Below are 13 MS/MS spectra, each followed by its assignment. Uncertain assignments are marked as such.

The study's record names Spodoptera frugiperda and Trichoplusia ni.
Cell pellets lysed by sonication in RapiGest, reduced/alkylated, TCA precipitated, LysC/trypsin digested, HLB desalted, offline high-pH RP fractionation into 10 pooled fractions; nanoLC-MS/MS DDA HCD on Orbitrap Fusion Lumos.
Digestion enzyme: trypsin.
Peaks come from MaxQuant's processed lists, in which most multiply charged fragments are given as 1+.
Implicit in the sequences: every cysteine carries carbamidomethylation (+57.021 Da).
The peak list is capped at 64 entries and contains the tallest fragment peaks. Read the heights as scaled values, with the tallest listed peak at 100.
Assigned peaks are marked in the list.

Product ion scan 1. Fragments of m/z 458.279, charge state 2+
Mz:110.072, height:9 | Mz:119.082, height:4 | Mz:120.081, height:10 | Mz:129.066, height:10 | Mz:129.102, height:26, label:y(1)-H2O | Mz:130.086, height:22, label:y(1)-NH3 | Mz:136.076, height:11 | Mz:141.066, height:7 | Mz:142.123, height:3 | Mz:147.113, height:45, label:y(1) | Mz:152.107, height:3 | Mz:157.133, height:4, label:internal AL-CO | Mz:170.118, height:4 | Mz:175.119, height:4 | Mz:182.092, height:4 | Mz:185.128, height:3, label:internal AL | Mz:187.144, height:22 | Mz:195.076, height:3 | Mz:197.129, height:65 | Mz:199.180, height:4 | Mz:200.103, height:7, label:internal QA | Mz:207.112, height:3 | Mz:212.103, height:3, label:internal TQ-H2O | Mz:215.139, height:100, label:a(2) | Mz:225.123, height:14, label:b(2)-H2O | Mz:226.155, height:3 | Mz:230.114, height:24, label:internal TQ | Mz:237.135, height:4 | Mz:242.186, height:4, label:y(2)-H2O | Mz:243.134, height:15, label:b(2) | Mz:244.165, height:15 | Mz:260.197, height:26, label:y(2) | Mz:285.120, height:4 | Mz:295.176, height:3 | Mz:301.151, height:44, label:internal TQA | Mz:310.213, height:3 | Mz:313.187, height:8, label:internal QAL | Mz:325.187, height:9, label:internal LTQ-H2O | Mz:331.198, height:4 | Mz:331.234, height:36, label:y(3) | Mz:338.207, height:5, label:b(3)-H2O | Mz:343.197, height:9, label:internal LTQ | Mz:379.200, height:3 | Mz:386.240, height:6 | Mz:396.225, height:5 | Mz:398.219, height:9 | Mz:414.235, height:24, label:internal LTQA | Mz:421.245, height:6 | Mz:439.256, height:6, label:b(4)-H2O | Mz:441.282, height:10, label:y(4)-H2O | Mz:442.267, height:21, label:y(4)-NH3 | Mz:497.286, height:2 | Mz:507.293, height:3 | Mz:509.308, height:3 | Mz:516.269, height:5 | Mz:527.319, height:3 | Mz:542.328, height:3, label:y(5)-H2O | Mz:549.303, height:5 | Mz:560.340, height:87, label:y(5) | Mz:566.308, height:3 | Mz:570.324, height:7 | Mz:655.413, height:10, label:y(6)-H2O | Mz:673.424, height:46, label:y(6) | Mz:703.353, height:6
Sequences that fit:
1. ELLTQALK	good, 90%

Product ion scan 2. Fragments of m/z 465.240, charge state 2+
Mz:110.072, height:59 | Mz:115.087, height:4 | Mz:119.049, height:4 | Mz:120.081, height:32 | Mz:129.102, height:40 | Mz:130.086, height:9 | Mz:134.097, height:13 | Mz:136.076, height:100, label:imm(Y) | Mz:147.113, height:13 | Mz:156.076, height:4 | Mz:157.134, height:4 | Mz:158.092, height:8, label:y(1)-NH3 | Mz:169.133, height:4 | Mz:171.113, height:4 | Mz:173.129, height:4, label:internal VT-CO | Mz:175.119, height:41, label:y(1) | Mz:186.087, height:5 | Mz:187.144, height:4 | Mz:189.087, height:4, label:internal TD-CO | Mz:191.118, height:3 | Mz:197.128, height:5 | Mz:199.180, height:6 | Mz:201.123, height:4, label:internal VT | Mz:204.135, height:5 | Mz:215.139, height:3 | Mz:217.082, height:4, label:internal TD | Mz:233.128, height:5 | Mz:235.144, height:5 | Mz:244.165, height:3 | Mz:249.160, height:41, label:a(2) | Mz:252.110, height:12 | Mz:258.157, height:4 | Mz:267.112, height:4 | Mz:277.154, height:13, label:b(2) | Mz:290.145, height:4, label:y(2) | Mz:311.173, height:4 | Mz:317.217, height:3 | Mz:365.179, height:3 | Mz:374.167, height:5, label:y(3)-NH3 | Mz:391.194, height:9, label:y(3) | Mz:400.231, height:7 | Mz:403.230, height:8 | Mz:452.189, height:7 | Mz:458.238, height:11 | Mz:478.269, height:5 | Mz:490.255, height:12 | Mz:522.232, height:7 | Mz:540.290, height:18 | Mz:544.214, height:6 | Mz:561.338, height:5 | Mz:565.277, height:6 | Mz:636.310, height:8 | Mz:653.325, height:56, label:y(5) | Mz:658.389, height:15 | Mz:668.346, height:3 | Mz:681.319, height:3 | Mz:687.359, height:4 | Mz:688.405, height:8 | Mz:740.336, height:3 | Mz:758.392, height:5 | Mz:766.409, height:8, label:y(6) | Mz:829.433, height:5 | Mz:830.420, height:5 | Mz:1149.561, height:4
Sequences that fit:
1. YLYVTDR	good, 95%

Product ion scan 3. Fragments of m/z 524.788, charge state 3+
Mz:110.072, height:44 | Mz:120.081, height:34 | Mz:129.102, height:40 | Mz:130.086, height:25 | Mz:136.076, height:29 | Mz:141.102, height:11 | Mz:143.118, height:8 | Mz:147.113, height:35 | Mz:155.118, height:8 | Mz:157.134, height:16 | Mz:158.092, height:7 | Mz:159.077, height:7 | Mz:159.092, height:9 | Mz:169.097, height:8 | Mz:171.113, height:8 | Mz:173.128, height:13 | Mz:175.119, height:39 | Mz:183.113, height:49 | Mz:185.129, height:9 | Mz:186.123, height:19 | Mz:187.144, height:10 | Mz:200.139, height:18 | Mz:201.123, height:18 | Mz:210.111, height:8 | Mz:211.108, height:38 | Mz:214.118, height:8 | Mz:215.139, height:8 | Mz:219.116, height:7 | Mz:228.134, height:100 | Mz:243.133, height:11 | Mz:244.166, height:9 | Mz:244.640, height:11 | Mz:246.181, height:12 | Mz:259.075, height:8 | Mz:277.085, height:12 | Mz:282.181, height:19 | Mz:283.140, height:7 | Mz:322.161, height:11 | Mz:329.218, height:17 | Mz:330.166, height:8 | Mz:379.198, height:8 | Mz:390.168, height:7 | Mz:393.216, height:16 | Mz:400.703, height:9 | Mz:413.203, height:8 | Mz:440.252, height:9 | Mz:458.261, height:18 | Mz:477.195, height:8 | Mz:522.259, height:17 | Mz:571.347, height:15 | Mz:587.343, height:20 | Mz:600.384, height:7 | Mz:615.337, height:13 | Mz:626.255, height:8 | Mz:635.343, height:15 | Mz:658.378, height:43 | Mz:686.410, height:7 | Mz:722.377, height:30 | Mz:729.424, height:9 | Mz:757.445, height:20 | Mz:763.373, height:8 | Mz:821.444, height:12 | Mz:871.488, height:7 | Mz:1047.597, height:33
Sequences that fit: no peptide assigned

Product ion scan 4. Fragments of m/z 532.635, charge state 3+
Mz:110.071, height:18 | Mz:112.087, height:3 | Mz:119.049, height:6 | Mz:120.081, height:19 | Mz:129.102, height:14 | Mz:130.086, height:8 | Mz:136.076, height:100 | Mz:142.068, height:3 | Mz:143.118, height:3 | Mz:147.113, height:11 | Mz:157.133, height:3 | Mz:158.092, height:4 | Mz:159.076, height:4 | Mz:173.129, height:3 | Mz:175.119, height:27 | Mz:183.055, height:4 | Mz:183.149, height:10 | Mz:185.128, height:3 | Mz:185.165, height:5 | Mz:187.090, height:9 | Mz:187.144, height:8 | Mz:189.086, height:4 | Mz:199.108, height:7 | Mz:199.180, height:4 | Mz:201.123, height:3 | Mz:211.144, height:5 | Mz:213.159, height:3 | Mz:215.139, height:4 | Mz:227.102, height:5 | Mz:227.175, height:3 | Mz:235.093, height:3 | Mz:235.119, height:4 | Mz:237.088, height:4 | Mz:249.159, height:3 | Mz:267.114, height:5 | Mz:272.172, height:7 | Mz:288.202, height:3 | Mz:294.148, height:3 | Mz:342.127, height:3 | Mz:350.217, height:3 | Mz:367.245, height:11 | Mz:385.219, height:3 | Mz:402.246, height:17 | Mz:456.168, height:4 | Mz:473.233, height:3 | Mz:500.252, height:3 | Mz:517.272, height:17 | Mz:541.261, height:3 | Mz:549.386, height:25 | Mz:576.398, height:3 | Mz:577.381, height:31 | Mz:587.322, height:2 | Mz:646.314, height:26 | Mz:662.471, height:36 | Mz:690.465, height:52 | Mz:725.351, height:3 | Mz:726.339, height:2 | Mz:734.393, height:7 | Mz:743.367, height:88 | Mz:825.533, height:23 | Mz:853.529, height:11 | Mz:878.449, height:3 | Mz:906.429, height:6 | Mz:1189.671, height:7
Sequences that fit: unidentified

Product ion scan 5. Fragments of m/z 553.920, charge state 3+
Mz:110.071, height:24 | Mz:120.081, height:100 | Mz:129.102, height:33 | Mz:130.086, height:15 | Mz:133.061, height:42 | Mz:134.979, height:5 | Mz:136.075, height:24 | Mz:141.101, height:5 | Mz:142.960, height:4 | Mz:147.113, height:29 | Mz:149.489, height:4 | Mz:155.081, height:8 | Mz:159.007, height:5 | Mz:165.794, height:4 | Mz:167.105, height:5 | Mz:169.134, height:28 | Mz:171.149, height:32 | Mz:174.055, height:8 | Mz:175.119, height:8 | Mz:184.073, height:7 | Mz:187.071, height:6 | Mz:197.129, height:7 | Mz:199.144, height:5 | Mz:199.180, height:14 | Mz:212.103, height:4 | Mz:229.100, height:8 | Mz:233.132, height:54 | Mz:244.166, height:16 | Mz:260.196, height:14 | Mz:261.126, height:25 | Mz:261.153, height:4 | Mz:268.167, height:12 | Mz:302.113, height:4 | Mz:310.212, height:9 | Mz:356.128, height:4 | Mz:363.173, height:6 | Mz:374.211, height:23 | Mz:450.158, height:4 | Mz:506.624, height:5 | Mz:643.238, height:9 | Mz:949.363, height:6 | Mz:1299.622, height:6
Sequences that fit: no reliable match

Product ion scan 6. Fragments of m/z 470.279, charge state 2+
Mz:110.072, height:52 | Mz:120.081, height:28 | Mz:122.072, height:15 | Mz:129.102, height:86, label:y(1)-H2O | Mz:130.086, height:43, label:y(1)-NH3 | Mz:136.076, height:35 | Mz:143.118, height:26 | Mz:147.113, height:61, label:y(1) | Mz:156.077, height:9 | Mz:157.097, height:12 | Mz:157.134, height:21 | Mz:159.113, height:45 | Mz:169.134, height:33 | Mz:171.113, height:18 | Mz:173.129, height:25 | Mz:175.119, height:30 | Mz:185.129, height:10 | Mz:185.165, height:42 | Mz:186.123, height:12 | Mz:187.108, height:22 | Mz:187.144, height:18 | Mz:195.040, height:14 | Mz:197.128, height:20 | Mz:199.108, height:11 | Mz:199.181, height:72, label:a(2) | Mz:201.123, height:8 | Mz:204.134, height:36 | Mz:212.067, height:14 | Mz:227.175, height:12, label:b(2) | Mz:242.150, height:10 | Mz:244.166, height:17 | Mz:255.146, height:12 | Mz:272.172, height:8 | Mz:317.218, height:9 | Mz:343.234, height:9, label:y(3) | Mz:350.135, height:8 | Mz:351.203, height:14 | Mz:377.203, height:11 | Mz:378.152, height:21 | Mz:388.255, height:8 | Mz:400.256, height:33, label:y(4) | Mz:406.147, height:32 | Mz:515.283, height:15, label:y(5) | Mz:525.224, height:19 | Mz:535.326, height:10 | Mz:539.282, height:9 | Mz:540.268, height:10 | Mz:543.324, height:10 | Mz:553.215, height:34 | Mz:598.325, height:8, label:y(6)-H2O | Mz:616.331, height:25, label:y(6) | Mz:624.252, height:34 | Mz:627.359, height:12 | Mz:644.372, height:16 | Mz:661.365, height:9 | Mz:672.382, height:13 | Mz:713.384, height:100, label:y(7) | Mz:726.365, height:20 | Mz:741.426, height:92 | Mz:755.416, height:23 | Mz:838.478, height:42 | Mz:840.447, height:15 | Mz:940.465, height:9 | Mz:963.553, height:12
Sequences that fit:
1. IIPTDGPVK	firm, 98%

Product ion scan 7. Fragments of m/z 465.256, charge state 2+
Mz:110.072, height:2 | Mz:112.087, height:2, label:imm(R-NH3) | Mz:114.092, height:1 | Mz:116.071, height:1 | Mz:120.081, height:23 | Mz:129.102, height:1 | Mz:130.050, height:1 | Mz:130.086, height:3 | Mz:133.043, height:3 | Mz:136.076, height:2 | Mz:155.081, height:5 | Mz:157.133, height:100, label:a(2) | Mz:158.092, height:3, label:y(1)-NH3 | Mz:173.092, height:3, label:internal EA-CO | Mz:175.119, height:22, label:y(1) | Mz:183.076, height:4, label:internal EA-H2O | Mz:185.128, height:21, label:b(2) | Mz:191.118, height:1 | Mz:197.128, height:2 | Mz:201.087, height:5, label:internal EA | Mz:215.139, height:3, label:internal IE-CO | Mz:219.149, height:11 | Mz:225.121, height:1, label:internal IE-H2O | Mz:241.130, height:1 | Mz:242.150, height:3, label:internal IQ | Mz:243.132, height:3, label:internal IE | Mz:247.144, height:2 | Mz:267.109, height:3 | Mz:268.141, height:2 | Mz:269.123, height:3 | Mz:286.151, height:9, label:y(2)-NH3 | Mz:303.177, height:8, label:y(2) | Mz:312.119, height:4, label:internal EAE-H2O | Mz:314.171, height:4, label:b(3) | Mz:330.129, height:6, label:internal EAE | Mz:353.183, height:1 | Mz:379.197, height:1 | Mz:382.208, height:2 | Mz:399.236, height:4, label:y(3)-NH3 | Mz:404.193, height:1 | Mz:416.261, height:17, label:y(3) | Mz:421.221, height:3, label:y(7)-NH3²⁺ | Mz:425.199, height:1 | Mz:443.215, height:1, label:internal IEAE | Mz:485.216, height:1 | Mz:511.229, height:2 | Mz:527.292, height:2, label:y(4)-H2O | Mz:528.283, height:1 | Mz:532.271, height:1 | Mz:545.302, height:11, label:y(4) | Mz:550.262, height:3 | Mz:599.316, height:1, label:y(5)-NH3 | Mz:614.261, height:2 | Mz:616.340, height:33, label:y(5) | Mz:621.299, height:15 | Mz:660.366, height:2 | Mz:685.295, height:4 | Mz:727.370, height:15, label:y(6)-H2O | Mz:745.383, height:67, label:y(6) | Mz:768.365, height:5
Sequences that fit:
1. AIEAEIQR	tentative, 50%
2. AIEAELQR	tentative, 45%
I/L variants: identical fragment masses.

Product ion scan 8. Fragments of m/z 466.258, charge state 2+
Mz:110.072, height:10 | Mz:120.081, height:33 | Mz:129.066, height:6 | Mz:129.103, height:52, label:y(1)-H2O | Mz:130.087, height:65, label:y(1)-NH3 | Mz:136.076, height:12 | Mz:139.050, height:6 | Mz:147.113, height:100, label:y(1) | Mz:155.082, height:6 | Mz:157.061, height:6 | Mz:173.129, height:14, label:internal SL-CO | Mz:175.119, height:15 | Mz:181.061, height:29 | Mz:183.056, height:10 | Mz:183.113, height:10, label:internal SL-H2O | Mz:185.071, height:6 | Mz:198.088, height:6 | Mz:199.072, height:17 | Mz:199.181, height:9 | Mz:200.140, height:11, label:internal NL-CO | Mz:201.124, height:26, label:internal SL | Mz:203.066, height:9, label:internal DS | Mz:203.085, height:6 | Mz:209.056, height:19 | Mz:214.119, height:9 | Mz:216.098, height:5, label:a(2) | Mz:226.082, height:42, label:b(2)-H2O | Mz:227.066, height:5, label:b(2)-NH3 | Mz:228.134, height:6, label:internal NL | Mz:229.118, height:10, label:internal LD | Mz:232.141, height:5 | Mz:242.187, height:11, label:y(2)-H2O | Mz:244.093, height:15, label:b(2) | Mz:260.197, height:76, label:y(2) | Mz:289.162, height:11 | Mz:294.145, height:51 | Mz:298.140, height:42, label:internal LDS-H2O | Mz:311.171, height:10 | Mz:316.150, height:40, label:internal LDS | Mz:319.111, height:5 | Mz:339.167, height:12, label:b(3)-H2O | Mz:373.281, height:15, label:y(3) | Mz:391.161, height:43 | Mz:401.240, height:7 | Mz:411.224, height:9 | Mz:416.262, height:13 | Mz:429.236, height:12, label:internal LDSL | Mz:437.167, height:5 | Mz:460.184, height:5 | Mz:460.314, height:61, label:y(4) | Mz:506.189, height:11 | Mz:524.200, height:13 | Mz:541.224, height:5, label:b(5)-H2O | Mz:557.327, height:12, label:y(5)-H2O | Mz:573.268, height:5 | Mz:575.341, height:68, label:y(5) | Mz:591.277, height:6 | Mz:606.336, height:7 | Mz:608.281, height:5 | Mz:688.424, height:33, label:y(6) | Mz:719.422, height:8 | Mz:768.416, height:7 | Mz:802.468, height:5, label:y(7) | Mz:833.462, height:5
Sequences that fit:
1. ENLDSLLK	firm, 99%

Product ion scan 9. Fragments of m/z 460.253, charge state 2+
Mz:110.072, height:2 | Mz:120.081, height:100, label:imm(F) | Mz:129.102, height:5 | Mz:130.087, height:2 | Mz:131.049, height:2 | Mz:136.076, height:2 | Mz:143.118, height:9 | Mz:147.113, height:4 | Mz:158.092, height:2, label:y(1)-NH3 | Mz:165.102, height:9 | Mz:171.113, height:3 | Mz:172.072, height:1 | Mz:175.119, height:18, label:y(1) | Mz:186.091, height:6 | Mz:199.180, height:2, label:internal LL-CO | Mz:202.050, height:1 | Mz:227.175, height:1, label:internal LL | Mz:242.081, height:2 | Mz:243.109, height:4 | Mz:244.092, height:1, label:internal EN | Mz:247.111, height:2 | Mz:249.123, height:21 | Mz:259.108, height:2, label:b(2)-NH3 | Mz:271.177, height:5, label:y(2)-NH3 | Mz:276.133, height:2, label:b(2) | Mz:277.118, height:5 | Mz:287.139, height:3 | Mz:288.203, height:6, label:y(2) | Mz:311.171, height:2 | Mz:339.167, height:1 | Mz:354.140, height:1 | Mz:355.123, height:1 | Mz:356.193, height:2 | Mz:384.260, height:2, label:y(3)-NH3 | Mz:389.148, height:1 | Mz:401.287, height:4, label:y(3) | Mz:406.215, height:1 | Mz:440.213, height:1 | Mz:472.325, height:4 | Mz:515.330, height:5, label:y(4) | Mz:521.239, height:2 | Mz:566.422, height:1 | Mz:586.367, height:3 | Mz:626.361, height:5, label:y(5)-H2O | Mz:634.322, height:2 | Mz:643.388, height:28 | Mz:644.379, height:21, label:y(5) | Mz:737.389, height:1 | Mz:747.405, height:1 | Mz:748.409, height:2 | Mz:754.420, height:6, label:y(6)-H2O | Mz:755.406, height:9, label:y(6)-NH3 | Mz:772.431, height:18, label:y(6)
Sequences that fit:
1. FQENLLR	firm, 98%

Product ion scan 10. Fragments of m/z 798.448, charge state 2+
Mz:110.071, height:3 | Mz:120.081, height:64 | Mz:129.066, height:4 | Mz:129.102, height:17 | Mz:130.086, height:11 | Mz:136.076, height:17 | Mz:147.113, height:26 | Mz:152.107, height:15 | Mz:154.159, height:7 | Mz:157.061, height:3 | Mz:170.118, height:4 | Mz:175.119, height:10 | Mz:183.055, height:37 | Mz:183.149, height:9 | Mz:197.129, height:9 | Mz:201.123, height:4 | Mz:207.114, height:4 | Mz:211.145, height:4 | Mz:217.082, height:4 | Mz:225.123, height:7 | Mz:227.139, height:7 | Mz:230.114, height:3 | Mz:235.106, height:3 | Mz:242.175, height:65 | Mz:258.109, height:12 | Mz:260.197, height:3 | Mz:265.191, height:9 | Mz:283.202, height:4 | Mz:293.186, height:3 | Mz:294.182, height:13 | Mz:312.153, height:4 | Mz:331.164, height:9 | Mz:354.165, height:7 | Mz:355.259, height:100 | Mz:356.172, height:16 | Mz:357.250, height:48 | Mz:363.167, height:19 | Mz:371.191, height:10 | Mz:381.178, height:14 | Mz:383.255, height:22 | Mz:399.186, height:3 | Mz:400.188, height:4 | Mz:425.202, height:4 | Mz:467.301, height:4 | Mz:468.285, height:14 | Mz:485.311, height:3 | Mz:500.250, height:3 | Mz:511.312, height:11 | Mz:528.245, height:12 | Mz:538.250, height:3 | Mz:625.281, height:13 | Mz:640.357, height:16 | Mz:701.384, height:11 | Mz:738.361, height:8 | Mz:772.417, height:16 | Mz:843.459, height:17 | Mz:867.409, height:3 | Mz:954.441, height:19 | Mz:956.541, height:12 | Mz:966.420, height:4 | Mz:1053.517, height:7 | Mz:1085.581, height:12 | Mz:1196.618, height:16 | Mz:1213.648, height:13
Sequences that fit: unknown

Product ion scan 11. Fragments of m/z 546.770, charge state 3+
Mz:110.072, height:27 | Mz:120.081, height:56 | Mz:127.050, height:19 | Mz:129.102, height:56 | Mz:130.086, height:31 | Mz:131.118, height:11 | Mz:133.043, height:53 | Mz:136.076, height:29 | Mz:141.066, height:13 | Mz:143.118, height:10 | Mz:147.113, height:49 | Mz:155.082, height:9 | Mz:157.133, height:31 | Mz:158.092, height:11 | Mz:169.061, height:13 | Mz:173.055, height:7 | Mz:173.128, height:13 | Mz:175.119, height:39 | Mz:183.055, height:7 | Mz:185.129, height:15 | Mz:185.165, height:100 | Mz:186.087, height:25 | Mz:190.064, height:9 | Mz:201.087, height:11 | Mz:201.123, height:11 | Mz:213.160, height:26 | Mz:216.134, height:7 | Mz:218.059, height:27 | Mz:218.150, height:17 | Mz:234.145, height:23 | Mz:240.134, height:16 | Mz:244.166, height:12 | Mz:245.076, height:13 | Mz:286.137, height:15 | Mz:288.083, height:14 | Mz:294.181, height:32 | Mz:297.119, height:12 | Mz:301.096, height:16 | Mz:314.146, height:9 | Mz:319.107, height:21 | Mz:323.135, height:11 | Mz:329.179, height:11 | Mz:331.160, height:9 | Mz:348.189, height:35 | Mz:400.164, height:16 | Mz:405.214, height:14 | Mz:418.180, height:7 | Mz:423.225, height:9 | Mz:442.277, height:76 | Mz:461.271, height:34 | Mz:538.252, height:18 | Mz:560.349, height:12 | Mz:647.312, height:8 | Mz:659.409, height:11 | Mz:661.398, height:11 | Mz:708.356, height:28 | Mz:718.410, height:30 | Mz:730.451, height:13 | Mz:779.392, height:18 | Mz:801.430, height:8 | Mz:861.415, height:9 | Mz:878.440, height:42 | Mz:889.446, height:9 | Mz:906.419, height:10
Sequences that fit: none found

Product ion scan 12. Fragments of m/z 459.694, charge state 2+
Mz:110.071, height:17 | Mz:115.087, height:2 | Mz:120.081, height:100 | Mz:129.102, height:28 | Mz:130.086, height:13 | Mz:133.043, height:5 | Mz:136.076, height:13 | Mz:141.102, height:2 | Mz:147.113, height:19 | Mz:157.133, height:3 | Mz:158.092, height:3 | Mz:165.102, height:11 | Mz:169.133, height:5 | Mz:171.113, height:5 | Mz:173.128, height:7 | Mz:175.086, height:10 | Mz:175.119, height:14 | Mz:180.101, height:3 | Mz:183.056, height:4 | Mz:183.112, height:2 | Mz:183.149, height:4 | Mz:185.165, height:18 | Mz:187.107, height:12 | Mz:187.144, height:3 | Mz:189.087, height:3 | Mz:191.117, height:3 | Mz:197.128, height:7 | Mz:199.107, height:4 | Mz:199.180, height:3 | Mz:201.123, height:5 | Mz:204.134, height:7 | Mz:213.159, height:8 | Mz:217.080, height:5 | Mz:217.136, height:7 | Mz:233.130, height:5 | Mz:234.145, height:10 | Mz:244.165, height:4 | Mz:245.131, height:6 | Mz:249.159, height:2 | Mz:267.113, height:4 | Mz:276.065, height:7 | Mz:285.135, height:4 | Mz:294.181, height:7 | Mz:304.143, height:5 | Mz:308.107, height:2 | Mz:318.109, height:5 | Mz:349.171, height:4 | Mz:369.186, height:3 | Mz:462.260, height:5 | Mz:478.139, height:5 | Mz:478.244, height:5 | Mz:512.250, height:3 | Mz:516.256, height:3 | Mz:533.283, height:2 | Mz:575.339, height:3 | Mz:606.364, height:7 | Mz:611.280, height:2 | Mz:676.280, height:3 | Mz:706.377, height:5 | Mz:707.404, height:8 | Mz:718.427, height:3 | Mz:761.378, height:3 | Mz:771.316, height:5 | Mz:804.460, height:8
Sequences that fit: unknown

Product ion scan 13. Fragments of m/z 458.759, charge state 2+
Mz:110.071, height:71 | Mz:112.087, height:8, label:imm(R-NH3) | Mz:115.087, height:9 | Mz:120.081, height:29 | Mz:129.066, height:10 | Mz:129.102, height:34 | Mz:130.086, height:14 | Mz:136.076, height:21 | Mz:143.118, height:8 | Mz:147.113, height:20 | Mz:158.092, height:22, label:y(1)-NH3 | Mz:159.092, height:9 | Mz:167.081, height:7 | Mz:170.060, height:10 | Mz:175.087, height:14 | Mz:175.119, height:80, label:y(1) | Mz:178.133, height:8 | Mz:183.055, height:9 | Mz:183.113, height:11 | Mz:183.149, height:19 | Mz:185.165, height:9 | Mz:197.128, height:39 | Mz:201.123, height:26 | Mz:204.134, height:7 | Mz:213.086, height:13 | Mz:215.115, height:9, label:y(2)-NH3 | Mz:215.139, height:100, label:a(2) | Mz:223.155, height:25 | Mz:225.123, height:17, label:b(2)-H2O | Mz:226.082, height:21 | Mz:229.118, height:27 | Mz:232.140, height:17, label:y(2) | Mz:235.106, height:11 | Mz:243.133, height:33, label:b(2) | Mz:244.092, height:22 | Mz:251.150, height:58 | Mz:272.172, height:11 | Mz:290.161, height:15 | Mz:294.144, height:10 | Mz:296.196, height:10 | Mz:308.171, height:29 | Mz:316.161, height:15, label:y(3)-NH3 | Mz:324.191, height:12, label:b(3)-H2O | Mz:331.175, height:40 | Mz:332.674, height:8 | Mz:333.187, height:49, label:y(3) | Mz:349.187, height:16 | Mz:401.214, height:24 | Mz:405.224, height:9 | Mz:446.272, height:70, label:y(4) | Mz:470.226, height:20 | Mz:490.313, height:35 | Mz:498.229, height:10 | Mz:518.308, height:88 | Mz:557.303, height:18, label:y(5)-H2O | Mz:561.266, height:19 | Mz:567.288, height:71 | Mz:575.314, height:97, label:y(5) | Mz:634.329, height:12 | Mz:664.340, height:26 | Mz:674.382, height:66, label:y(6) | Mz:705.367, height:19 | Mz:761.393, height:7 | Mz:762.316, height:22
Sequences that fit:
1. ELVEITGR	good, 95%